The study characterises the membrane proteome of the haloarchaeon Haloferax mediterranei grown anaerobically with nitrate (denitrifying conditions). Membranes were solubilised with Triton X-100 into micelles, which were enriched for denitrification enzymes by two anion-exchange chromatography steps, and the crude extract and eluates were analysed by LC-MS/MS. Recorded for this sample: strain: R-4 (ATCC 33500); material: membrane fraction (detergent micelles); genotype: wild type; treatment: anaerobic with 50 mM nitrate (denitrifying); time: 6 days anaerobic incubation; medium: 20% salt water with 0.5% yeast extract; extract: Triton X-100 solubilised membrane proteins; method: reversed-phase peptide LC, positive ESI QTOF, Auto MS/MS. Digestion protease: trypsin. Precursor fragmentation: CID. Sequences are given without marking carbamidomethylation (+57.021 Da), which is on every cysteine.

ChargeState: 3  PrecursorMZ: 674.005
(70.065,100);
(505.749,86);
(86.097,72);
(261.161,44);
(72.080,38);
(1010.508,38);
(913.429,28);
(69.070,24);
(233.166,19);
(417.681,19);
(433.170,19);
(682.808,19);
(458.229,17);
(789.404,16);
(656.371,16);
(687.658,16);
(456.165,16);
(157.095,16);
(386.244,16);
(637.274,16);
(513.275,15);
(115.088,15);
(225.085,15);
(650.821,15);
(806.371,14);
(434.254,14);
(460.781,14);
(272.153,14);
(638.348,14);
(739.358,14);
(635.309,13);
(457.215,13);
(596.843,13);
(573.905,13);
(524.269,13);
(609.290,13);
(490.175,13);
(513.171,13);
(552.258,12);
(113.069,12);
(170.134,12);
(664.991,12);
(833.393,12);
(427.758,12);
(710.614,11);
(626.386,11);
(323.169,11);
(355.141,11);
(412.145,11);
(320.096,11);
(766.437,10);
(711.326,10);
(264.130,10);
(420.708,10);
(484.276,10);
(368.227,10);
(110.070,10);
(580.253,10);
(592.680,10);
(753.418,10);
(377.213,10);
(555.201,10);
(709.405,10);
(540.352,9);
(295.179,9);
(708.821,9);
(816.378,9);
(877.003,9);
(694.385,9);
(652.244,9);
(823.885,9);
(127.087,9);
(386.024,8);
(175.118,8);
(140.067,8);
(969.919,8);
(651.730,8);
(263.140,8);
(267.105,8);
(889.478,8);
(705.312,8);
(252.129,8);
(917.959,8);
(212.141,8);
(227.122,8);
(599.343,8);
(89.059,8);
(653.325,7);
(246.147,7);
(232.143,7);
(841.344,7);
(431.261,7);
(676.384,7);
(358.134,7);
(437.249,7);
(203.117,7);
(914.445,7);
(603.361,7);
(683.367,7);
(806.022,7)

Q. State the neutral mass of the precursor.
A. The value is 2018.993 Da, the product of (m/z − 1.00728) and 3.

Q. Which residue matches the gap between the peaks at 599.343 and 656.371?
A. It works out to 57.028, which fits glycine (G) (residue mass 57.021).

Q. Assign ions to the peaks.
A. {"y(1)": 175.118, "y(3)": 437.249, "y(5)": 653.325, "y(6)": 816.378, "y(7)": 913.429, "y(7)++": 457.215, "y(8)++": 505.749, "y(11)++": 682.808, "y(12)++": 711.326, "y(15)++": 823.885, "b(2)": 261.161, "b(4)": 431.261, "b(6)": 599.343, "b(7)": 656.371, "b(8)": 753.418, "b(10)": 1010.508, "y(5)-H2O": 635.309, "a(2)": 233.166, "PAGP internal": 323.169, "PPC internal": 355.141, "PAGPPC internal": 580.253, "immonium P": 70.065, "immonium V": 72.080, "immonium L/I": 86.097}

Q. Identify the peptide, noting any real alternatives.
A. LFIGPAGPPCPPYESVYR
Estimated probability: 99%

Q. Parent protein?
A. Cytoplasmic chaperone TorD family protein (torD, I3R6P1), residues 83 to 100.

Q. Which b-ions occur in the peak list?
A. b2, b4, b6, b7, b8 and b10.

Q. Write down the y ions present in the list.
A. y1, y3, y5, y6, y7, y8, y11, y12 and y15.

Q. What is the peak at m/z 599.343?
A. Ion b(6) is the peak at m/z 599.343: the first 6 residues (LFIGPA), charge 1+.